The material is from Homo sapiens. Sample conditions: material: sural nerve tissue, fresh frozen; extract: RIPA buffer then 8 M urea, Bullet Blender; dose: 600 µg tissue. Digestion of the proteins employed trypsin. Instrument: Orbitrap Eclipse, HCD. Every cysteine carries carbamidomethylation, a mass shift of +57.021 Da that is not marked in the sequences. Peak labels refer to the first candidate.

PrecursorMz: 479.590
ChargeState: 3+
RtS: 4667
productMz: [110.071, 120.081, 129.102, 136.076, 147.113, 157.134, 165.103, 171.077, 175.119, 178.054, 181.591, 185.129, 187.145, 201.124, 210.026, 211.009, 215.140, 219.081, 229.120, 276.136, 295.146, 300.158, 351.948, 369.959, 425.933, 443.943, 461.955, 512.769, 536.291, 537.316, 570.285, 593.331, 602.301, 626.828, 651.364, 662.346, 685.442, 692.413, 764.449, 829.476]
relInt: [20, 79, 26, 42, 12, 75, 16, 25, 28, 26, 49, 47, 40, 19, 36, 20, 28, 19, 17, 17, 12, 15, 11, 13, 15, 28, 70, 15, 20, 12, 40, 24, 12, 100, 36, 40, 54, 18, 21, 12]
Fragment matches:
y1	147.113
y4	537.316
y5	651.364
y6	764.449
y8++	512.769
y9++	570.285
y10++	626.828
y11++	662.346
b2	185.129
y1-H2O	129.102
a2	157.134
ALD internal	300.158
imm Y	136.076
Proposed peptides:
1) LALDMEINAYRK (confidence 0.99)
Calculated monoisotopic mass: 1435.7493 Da; Matched intensity: 40%; Bonds covered: 8 of 11; Neutral mass: 1435.748 Da